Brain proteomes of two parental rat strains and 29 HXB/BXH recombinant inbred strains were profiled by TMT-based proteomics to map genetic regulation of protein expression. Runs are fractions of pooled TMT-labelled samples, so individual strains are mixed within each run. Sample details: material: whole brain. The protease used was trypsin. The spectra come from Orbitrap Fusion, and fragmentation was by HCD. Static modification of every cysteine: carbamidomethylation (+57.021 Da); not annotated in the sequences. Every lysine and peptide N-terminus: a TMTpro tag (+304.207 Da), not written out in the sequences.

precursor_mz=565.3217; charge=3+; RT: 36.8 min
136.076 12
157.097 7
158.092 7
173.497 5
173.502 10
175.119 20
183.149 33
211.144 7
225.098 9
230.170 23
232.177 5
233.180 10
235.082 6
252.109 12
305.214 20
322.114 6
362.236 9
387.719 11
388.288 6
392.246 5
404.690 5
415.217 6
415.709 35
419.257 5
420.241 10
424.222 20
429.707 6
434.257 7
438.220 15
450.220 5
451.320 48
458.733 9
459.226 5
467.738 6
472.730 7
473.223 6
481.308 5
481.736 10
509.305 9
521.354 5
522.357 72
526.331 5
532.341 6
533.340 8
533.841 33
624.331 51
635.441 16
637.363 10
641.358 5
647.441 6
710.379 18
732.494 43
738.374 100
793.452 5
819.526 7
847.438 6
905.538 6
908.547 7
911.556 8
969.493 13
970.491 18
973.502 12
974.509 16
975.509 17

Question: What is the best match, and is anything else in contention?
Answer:
- GFDNHSPIAK, almost certain, 99%

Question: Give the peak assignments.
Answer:
| m/z | ion |
|---|---|
| 451.320 | y(1) |
| 522.357 | y(2) |
| 635.441 | y(3) |
| 732.494 | y(4) |
| 819.526 | y(5) |
| 362.236 | b(1) |
| 509.305 | b(2) |
| 624.331 | b(3) |
| 738.374 | b(4) |
| 438.220 | b(5)++ |
| 481.736 | b(6)++ |
| 429.707 | b(5)-NH3++ |
| 472.730 | b(6)-H2O++ |
| 473.223 | b(6)-NH3++ |
| 481.308 | a(2) |
| 710.379 | a(4) |
| 183.149 | internal PI-CO |
| 211.144 | internal PI |
| 225.098 | internal HS |
| 252.109 | internal NH |
| 305.214 | intact tag |

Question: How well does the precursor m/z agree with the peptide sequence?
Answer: Calculation gives m/z 565.3221, hence an error of -0.7 ppm.

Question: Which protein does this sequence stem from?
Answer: Contactin-2 (Cntn2, P22063), residues 633 to 642.

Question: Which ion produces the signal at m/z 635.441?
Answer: At m/z 635.441 the ion is y(3), which denotes the last 3 residues (IAK), charge 1+.

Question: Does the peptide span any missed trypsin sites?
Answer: None present.